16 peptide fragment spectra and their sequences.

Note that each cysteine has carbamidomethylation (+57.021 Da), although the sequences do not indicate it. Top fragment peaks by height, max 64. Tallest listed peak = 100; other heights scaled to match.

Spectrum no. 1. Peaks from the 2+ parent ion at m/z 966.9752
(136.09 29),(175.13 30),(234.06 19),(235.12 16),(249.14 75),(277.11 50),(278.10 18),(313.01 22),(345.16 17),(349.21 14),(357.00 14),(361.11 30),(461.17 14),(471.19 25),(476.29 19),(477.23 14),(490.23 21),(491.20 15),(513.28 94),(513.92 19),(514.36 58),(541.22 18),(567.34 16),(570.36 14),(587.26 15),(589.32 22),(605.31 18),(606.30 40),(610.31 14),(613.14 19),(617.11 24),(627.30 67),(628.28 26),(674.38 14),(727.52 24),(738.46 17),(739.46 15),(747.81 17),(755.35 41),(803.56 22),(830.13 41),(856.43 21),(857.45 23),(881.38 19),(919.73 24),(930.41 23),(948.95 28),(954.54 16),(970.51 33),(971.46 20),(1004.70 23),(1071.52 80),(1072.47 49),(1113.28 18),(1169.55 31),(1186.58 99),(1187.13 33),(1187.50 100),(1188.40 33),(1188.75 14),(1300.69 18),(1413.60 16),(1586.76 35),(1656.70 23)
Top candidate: YLAGDNLDTNTQNPQIR 99%
Mods: none
Monoisotopic mass: 1931.9337 Da
Error: +1.1 ppm
Cleavages seen: 10 of 16
Precursor neutral mass: 1931.936 Da
Matched peaks:
| m/z | ion |
|---|---|
| 175.13 | y1 |
| 249.14 | a2 |
| 277.11 | b2 |
| 513.28 | y4 |
| 606.30 | a6 |
| 610.31 | y5-NH3 |
| 617.11 | b6-NH3 |
| 627.30 | y5 |
| 628.28 | y5 13C |
| 755.35 | y6 |
| 856.43 | y7 |
| 970.51 | y8 |
| 971.46 | y8 13C |
| 1071.52 | y9 |
| 1072.47 | y9 13C |
| 1169.55 | y10-NH3 |
| 1186.58 | y10 |
| 1413.60 | y12 |
| 1656.70 | y15 |

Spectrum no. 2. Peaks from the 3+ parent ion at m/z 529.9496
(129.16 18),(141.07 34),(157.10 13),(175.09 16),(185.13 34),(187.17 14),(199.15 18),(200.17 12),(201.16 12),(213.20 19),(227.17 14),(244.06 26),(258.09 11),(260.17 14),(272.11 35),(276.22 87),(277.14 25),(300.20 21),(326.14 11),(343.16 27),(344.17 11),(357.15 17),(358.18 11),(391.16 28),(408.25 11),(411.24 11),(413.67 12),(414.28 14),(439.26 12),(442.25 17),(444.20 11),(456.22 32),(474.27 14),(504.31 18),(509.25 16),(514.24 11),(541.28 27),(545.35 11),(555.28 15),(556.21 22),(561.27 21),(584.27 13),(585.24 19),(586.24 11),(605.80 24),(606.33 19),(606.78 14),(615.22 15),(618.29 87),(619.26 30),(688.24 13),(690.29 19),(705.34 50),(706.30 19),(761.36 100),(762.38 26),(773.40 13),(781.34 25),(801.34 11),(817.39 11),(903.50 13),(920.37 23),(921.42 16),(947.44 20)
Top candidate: VIDQVLSQSNIDTR 99%
Mods: none
Monoisotopic mass: 1586.8264 Da
Error: +0.4 ppm
Cleavages seen: 10 of 13
Precursor neutral mass: 1586.827 Da
Matched peaks:
| m/z | ion |
|---|---|
| 157.10 | y1-H2O |
| 175.09 | y1 |
| 185.13 | a2 |
| 213.20 | b2 |
| 258.09 | y2-H2O |
| 276.22 | y2 |
| 300.20 | a3 |
| 391.16 | y3 |
| 442.25 | b8++ |
| 456.22 | b4 |
| 504.31 | y4 |
| 555.28 | b5 |
| 618.29 | y5 |
| 619.26 | y5 13C |
| 688.24 | y12++ or y6-NH3 |
| 705.34 | y6 |
| 706.30 | y6 13C |
| 920.37 | y8 |
| 921.42 | y8 13C |

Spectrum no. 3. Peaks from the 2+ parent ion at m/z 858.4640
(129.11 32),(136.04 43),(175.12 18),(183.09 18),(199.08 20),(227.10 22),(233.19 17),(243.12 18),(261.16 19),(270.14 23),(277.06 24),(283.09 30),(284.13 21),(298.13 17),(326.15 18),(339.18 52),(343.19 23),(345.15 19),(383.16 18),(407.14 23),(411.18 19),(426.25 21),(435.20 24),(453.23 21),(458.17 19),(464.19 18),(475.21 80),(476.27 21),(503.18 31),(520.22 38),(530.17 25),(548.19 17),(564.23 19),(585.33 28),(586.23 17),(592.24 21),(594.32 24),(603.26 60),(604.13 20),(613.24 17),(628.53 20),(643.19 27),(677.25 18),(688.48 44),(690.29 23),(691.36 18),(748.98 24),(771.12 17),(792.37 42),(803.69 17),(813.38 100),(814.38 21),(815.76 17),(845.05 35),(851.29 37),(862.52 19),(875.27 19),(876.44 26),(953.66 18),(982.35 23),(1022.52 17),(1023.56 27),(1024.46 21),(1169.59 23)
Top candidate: GTEFIIEIPIKPASSN 99%
Mods: none
Monoisotopic mass: 1714.9142 Da
Error: -0.4 ppm
Cleavages seen: 6 of 15
Precursor neutral mass: 1714.913 Da
Matched peaks:
| m/z | ion |
|---|---|
| 270.14 | b3-H2O |
| 407.14 | a4 or y8++ |
| 435.20 | b4 |
| 458.17 | y5-NH3 |
| 475.21 | y5 |
| 476.27 | y5 13C |
| 520.22 | a5 |
| 530.17 | b5-H2O |
| 548.19 | b5 |
| 585.33 | y6-H2O or y11++ |
| 603.26 | y6 |
| 604.13 | y6 13C |
| 643.19 | b6-H2O |
| 792.37 | b15++ |
| 813.38 | y8 |
| 814.38 | y8 13C |

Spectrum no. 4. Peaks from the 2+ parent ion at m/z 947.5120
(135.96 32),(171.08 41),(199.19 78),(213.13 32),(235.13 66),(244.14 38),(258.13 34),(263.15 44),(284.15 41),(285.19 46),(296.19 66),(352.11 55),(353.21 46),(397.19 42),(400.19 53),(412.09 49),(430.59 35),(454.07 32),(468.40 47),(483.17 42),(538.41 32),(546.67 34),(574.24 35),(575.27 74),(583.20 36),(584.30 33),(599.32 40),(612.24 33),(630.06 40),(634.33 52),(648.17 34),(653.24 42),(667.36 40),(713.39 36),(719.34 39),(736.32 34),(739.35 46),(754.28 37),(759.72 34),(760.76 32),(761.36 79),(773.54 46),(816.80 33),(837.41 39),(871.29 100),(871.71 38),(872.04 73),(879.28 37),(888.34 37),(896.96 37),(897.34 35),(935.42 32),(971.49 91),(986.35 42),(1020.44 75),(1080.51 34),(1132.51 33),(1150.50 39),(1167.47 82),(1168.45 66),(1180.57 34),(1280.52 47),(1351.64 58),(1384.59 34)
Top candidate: TPPTISVNLPAEVEIGEK 90%
Mods: none
Monoisotopic mass: 1893.0095 Da
Error: -0.0 ppm
Cleavages seen: 7 of 17
Precursor neutral mass: 1893.009 Da
Matched peaks:
| m/z | ion |
|---|---|
| 171.08 | a2 |
| 199.19 | b2 |
| 296.19 | b3 |
| 397.19 | b4 |
| 575.27 | y5 |
| 896.96 | y17++ |
| 971.49 | y9 |
| 1384.59 | y13 |

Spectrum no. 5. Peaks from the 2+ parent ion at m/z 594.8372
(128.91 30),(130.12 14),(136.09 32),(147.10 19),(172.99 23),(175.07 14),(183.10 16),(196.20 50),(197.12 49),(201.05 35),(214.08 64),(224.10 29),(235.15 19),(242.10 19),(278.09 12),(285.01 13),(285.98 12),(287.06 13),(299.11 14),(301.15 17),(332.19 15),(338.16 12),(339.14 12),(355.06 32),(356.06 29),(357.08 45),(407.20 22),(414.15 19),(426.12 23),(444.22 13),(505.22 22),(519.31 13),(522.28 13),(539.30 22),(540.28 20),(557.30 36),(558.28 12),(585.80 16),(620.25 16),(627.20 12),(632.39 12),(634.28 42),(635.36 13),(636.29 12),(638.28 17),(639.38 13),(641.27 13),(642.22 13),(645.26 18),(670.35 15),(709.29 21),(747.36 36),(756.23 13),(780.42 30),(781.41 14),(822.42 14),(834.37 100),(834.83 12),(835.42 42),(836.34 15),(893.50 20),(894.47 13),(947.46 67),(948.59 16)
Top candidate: QIISIENLMK 99%
Mods: none
Monoisotopic mass: 1187.6584 Da
Error: +1.2 ppm
Cleavages seen: 7 of 9
Precursor neutral mass: 1187.660 Da
Matched peaks:
| m/z | ion |
|---|---|
| 147.10 | y1 |
| 214.08 | a2 |
| 224.10 | b2-H2O |
| 242.10 | b2 |
| 278.09 | y2 |
| 338.16 | b3-NH3 |
| 355.06 | b3 |
| 414.15 | a4 |
| 505.22 | y4 |
| 585.80 | precursor-H2O++ |
| 634.28 | y5 |
| 635.36 | y5 13C |
| 747.36 | y6 |
| 834.37 | y7 |
| 893.50 | b8-H2O |
| 947.46 | y8 |
| 948.59 | y8 13C |

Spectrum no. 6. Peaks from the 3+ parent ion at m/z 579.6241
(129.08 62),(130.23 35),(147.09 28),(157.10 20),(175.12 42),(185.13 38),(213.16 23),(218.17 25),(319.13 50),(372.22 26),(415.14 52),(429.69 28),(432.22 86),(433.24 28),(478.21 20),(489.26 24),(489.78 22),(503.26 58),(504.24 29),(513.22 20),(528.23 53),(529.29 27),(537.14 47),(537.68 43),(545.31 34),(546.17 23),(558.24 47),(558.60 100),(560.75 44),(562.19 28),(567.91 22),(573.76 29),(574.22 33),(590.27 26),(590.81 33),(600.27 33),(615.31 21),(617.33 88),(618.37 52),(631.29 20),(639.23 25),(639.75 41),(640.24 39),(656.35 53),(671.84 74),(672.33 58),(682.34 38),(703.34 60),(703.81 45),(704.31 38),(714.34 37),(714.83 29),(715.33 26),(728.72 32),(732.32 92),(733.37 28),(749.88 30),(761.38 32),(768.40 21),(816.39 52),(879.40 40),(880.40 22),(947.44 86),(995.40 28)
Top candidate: REELKSDFDNALGSR 99%
Mods: none
Monoisotopic mass: 1735.8489 Da
Error: +0.9 ppm
Cleavages seen: 11 of 14
Precursor neutral mass: 1735.850 Da
Matched peaks:
| m/z | ion |
|---|---|
| 129.08 | a1 |
| 157.10 | y1-H2O |
| 175.12 | y1 |
| 319.13 | y3 |
| 372.22 | b6++ |
| 415.14 | b3 |
| 429.69 | b7++ |
| 432.22 | y4 |
| 433.24 | y4 13C |
| 503.26 | y5 |
| 528.23 | b4 |
| 560.75 | b9++ |
| 573.76 | precursor-H2O+++ |
| 617.33 | y6 |
| 639.23 | b5-NH3 |
| 656.35 | b5 |
| 732.32 | y7 |
| 733.37 | y7 13C |
| 879.40 | y8 |
| 880.40 | y8 13C |

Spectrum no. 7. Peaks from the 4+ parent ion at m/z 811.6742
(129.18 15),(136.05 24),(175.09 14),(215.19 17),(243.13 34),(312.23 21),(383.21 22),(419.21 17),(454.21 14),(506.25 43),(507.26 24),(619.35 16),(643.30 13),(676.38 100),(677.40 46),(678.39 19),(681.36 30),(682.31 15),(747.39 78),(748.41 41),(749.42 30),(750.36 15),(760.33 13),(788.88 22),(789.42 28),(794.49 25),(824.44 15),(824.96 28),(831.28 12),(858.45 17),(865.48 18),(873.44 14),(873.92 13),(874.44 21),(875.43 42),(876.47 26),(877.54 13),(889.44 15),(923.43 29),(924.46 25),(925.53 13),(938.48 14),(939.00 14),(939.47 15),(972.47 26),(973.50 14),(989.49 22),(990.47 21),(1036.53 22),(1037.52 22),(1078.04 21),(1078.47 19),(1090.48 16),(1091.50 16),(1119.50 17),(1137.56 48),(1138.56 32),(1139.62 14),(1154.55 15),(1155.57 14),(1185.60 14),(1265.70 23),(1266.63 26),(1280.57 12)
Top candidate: RPALQDLELTKPVDAVEYDTNQAGISMLR 99%
Mods: none
Monoisotopic mass: 3242.6605 Da
Error: +2.2 ppm
Cleavages seen: 19 of 28
Precursor neutral mass: 3242.668 Da
Matched peaks:
| m/z | ion |
|---|---|
| 129.18 | a1 |
| 136.05 | Imm-Y |
| 175.09 | y1 |
| 419.21 | y3 |
| 506.25 | y4 |
| 619.35 | y5 |
| 676.38 | y6 |
| 677.40 | y6 13C |
| 681.36 | b6 |
| 682.31 | b6 13C |
| 747.39 | y7 |
| 748.41 | y7 13C |
| 789.42 | b14++ |
| 794.49 | b7 |
| 824.44 | b15++ |
| 858.45 | y8-NH3 |
| 874.44 | b16++ |
| 875.43 | y8 |
| 876.47 | y8 13C |
| 923.43 | b8 |
| 938.48 | b17++ |
| 972.47 | y9-NH3 |
| 973.50 | y9-NH3 13C |
| 989.49 | y9 |
| 1036.53 | b9 |
| 1078.04 | b19++ |
| 1090.48 | y10 |
| 1137.56 | b10 |
| 1138.56 | b10 13C |
| 1265.70 | b11 |

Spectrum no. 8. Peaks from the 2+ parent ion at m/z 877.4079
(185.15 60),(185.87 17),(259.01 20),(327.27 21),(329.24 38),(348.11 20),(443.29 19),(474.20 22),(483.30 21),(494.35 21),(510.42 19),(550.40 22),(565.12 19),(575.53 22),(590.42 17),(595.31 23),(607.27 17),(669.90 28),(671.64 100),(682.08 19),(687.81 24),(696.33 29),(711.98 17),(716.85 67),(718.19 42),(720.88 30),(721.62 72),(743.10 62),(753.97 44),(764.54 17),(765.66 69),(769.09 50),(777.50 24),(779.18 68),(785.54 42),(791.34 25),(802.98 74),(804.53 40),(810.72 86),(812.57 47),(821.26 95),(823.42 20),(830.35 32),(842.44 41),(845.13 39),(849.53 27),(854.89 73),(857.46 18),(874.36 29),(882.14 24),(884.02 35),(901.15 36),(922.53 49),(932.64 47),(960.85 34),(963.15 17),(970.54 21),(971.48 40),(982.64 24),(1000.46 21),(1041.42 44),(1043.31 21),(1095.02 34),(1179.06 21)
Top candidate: VLEENQACNTTFEAK 90%
Mods: only the fixed ones
Monoisotopic mass: 1752.7989 Da
Error: +1.4 ppm
Cleavages seen: 4 of 14
Precursor neutral mass: 1752.801 Da
Matched peaks:
| m/z | ion |
|---|---|
| 185.15 | a2 |
| 443.29 | a4 |
| 494.35 | y4 |
| 595.31 | y5 |
| 696.33 | y6 or b6-NH3 |
| 970.54 | y8 |
| 1041.42 | y9 |

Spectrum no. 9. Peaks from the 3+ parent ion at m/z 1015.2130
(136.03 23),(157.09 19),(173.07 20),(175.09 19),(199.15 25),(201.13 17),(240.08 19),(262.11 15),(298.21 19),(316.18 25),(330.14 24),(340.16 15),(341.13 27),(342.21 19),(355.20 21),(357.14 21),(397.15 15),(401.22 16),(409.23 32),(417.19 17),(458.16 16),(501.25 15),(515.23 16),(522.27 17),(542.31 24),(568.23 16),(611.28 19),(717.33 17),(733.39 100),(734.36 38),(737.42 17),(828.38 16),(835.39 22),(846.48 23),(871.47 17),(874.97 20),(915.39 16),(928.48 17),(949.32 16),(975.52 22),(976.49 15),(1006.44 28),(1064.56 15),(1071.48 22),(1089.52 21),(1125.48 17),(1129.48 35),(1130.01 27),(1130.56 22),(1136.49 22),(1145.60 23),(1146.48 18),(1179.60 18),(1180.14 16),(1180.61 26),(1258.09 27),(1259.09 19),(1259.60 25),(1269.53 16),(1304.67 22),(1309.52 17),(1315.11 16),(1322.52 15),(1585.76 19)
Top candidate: VTDILLFLAEGQGTPSQQGIEIPNLPHR 90%
Mods: none
Monoisotopic mass: 3042.6138 Da
Error: +1.1 ppm
Cleavages seen: 11 of 27
Precursor neutral mass: 3042.617 Da
Matched peaks:
| m/z | ion |
|---|---|
| 157.09 | y1-H2O or y2++ |
| 173.07 | a2 |
| 175.09 | y1 |
| 201.13 | b2 |
| 298.21 | b3-H2O |
| 316.18 | b3 |
| 401.22 | a4 |
| 409.23 | y3 |
| 522.27 | y4 |
| 542.31 | b5 |
| 733.39 | y6 |
| 734.36 | y6 13C |
| 846.48 | y7 |
| 975.52 | y8 |
| 976.49 | y8 13C |
| 1145.60 | y10 |
| 1146.48 | y10 13C |
| 1585.76 | y14 |

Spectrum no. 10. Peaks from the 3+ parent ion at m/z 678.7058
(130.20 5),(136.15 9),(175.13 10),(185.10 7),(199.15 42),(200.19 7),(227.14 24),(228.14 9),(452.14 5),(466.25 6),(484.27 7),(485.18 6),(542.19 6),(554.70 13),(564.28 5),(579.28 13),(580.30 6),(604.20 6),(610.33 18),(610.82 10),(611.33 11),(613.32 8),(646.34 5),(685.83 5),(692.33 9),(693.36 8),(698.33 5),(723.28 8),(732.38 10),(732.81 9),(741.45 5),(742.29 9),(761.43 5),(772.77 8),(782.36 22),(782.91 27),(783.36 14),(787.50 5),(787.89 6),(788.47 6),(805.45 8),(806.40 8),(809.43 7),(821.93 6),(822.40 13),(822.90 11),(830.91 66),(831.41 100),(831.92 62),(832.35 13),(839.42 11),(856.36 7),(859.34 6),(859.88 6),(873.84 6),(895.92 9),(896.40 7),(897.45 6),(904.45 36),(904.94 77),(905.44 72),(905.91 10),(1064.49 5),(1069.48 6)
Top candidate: LIFPTQDREEIILQYR 99%
Mods: none
Monoisotopic mass: 2033.0946 Da
Error: +0.5 ppm
Cleavages seen: 10 of 15
Precursor neutral mass: 2033.096 Da
Matched peaks:
| m/z | ion |
|---|---|
| 136.15 | Imm-Y |
| 175.13 | y1 |
| 199.15 | a2 |
| 227.14 | b2 |
| 466.25 | y3 |
| 579.28 | y4 |
| 580.30 | y4 13C |
| 610.33 | y9++ |
| 692.33 | y5 |
| 732.38 | y11++ |
| 782.91 | y12++ |
| 788.47 | y6-NH3 |
| 805.45 | y6 |
| 822.40 | y13-NH3++ or y13-H2O++ |
| 831.41 | y13++ |
| 904.94 | y14++ |

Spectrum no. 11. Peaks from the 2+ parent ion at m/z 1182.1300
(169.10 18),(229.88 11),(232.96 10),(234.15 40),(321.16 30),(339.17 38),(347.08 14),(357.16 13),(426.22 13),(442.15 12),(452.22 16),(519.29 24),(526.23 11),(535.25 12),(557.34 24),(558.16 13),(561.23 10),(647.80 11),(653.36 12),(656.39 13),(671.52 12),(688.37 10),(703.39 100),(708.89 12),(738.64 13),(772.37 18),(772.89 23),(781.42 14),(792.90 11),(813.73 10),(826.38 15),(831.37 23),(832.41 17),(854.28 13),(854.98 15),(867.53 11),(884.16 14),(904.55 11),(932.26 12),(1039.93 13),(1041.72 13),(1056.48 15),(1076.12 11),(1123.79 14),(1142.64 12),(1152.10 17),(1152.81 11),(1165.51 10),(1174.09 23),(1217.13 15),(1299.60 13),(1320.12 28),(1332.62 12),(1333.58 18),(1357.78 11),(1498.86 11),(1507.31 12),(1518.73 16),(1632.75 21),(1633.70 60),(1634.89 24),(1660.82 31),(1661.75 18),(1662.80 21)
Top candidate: ASSGSSVVRPQLYQTVPASTISK 90%
Mods: none
Monoisotopic mass: 2362.2492 Da
Error: -1.6 ppm
Cleavages seen: 8 of 22
Precursor neutral mass: 2362.245 Da
Matched peaks:
| m/z | ion |
|---|---|
| 234.15 | y2 |
| 347.08 | y3 |
| 535.25 | y5 |
| 703.39 | y7 |
| 781.42 | b15++ |
| 831.37 | b9 |
| 1056.48 | b11 |
| 1332.62 | b13 |
| 1660.82 | b16 |
| 1661.75 | b16 13C |

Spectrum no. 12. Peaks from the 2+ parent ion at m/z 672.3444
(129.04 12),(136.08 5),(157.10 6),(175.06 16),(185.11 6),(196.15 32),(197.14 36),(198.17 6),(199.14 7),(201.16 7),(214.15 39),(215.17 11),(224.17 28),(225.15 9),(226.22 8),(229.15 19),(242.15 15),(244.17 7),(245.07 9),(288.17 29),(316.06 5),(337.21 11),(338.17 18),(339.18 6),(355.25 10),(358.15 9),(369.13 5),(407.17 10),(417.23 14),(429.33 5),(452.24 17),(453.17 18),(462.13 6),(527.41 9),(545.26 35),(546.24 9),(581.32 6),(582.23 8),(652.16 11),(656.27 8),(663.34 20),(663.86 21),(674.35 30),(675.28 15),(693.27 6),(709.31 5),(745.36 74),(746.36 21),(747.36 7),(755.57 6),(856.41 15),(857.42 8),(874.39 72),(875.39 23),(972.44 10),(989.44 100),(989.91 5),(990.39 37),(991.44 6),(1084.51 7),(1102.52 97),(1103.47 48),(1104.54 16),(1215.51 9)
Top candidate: QLLDEAEQEIR 99%
Mods: none
Monoisotopic mass: 1342.6729 Da
Error: +1.0 ppm
Cleavages seen: 10 of 10
Precursor neutral mass: 1342.674 Da
Matched peaks:
| m/z | ion |
|---|---|
| 157.10 | y1-H2O |
| 175.06 | y1 |
| 214.15 | a2 |
| 224.17 | b2-H2O |
| 242.15 | b2 |
| 288.17 | y2 |
| 337.21 | b3-H2O |
| 338.17 | b3-NH3 |
| 355.25 | b3 |
| 417.23 | y3 |
| 452.24 | b4-H2O |
| 453.17 | b4-NH3 |
| 545.26 | y4 |
| 546.24 | y4 13C |
| 581.32 | b5-H2O |
| 582.23 | b5-NH3 |
| 656.27 | y5-H2O |
| 663.34 | precursor-H2O++ |
| 674.35 | y5 |
| 675.28 | y5 13C |
| 745.36 | y6 |
| 746.36 | y6 13C |
| 856.41 | y7-H2O |
| 874.39 | y7 |
| 875.39 | y7 13C |
| 972.44 | y8-NH3 |
| 989.44 | y8 |
| 1084.51 | y9-H2O |
| 1102.52 | y9 |
| 1103.47 | y9 13C |
| 1215.51 | y10 |

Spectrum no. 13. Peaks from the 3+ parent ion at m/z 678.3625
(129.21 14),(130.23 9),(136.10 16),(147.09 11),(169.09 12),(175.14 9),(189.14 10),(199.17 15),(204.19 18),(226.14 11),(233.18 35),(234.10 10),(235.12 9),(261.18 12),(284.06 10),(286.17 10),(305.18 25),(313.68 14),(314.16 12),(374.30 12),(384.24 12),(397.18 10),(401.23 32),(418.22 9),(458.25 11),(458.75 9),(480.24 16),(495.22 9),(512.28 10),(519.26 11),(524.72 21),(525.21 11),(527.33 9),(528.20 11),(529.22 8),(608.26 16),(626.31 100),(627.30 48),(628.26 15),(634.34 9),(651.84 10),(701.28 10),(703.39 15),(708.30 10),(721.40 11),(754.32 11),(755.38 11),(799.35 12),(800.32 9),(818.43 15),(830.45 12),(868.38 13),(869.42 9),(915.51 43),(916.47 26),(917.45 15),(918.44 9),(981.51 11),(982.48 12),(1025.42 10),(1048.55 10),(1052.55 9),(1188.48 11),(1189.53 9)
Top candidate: M[Oxidation]LLEHDLLHPDALTITGK 99%
Mods: oxidation on M1
Monoisotopic mass: 2032.0663 Da
Error: -0.3 ppm
Cleavages seen: 14 of 17
Precursor neutral mass: 2032.066 Da
Matched peaks:
| m/z | ion |
|---|---|
| 147.09 | y1 |
| 204.19 | y2 |
| 233.18 | a2 |
| 261.18 | b2 |
| 305.18 | y3 |
| 374.30 | b3 |
| 401.23 | y4-NH3 |
| 418.22 | y4 |
| 458.25 | y9++ |
| 519.26 | y5 |
| 608.26 | b10++ |
| 701.28 | b12++ |
| 703.39 | y7 |
| 755.38 | b6 |
| 799.35 | b14-H2O++ |
| 818.43 | y8 |
| 830.45 | y15++ |
| 868.38 | b7 |
| 869.42 | b7 13C |
| 915.51 | y9 or b16++ |
| 981.51 | b8 |
| 1052.55 | y10 |

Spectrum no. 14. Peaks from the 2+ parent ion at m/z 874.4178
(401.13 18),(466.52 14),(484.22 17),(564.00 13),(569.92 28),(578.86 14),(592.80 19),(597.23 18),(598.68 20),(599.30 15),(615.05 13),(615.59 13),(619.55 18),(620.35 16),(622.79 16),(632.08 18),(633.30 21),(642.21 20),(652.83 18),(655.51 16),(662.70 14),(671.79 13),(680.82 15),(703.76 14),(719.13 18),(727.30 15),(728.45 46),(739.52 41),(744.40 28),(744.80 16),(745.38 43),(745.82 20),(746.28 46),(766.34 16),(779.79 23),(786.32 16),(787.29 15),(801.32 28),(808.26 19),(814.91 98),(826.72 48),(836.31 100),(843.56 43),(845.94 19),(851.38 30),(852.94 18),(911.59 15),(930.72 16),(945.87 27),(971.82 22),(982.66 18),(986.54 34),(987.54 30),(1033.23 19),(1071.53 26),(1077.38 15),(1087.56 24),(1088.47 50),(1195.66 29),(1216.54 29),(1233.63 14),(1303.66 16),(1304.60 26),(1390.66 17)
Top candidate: MEPSSETIQLSNQQR 90%
Mods: none
Monoisotopic mass: 1746.8207 Da
Error: +0.2 ppm
Cleavages seen: 6 of 14
Precursor neutral mass: 1746.821 Da
Matched peaks:
| m/z | ion |
|---|---|
| 633.30 | a6 |
| 744.40 | y13++ or b7-H2O |
| 745.38 | y6 |
| 986.54 | y8 |
| 1087.56 | y9 |
| 1216.54 | y10 |
| 1303.66 | y11 |
| 1390.66 | y12 |

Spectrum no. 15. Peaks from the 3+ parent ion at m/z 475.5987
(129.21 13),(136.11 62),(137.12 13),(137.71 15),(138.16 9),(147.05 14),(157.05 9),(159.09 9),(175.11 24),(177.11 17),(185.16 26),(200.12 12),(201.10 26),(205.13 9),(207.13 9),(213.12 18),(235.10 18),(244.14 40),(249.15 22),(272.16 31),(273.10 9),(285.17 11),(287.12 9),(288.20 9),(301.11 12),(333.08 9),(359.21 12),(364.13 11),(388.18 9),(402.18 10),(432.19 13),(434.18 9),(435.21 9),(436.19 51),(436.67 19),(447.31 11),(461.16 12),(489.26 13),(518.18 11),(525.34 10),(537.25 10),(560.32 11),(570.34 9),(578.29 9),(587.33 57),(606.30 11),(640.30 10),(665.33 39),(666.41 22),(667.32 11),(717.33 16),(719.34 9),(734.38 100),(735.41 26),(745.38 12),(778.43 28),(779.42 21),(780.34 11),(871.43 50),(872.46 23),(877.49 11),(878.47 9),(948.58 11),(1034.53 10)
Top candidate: IFETGVQYQVLK 90%
Mods: none
Monoisotopic mass: 1423.7711 Da
Error: +2.2 ppm
Cleavages seen: 7 of 11
Precursor neutral mass: 1423.774 Da
Matched peaks:
| m/z | ion |
|---|---|
| 136.11 | Imm-Y |
| 147.05 | y1 |
| 244.14 | y4++ |
| 359.21 | y3 |
| 388.18 | b7++ |
| 518.18 | y9++ |
| 778.43 | y6 |
| 877.49 | y7 |

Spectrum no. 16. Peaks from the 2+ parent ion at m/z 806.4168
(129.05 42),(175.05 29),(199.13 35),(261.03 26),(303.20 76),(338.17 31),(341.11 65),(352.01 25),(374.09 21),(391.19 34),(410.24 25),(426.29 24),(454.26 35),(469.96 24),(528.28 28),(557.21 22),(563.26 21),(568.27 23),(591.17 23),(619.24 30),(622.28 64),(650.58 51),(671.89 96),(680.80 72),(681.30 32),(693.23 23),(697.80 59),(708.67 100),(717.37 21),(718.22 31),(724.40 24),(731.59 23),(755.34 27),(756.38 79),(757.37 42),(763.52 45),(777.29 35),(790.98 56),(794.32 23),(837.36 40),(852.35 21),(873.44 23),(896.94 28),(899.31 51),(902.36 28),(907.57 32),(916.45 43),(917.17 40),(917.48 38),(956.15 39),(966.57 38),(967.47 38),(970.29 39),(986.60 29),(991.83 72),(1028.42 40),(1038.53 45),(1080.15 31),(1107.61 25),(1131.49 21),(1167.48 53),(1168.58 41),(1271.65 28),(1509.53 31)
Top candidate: LINLNQCPIQDQR 99%
Mods: only the fixed ones
Monoisotopic mass: 1610.8199 Da
Error: -0.5 ppm
Cleavages seen: 8 of 12
Precursor neutral mass: 1610.819 Da
Matched peaks:
| m/z | ion |
|---|---|
| 175.05 | y1 |
| 199.13 | a2 |
| 303.20 | y2 |
| 341.11 | b3 |
| 426.29 | a4 |
| 454.26 | b4 |
| 528.28 | y4-H2O |
| 568.27 | b5 |
| 693.23 | y11++ |
| 756.38 | y6 |
| 757.37 | y6 13C |
| 916.45 | y7 |
| 1271.65 | y10 |

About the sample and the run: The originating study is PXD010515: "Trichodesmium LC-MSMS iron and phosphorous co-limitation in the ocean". Source organism: Trichodesmium erythraeum IMS101. Sample details: strain: IMS101. The digestion used trypsin. MS used: Orbitrap Fusion. Expect fragment mass errors of up to 0.5 m/z.